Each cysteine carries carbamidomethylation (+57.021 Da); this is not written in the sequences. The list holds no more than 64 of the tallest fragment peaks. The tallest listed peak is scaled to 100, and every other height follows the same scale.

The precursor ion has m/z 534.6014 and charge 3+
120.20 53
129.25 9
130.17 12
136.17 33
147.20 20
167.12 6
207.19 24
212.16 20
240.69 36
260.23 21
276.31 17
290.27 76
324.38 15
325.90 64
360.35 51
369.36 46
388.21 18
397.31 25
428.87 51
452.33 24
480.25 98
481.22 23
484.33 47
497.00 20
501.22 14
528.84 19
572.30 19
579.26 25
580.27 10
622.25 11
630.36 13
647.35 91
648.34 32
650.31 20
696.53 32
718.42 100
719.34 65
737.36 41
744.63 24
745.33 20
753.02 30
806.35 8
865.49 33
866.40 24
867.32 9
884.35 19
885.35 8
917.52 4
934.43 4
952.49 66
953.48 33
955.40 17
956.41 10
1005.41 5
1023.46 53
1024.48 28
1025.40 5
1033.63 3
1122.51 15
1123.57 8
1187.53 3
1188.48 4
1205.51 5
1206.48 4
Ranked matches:
* PNMHVASFAYSHIK | 99%
Monoisotopic mass: 1600.7820 Da
Error: +0.2 ppm
Cleavages seen: 12 of 13
Order taken from the database: M3-H4
Fragment ions:
m/z 120.20: Imm-F
m/z 136.17: Imm-Y
m/z 147.20: y1+
m/z 212.16: b2+
m/z 240.69: b4++
m/z 260.23: y2+
m/z 290.27: b5++
m/z 324.38: y5++
m/z 325.90: b6++
m/z 369.36: b7++
m/z 397.31: y3+
m/z 480.25: b4+
m/z 481.22: b4+ M+1
m/z 484.33: y4+
m/z 528.84: precursor-H2O+++
m/z 579.26: b5+
m/z 580.27: b5+ M+1
m/z 630.36: y11++ or y5-NH3+
m/z 647.35: y5+
m/z 648.34: y5+ M+1
m/z 650.31: b6+
m/z 718.42: y6+
m/z 737.36: b7+
m/z 753.02: y13++
m/z 865.49: y7+
m/z 884.35: b8+
m/z 885.35: b8+ M+1
m/z 934.43: y8-H2O+
m/z 952.49: y8+
m/z 953.48: y8+ M+1
m/z 955.40: b9+
m/z 956.41: b9+ M+1
m/z 1023.46: y9+
m/z 1024.48: y9+ M+1
m/z 1122.51: y10+
m/z 1123.57: y10+ M+1
m/z 1187.53: b11-H2O+
m/z 1188.48: b11-NH3+
m/z 1205.51: b11+
m/z 1206.48: b11+ M+1

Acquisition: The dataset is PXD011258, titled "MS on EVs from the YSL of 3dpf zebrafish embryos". Organism of origin: Danio rerio. Embryos dissociated with collagenase I; exosomes isolated from supernatant by ultracentrifugation; GFP-trap enrichment; nanoLC C18 100 min gradient on Orbitrap Fusion, HCD with ion trap MS2. Conditions of this sample: material: extracellular vesicles. The digest was prepared with trypsin. The fragmentation method was HCD, and the measurements were made on LTQ Orbitrap. The fragment scans are low resolution (about ±0.5 m/z).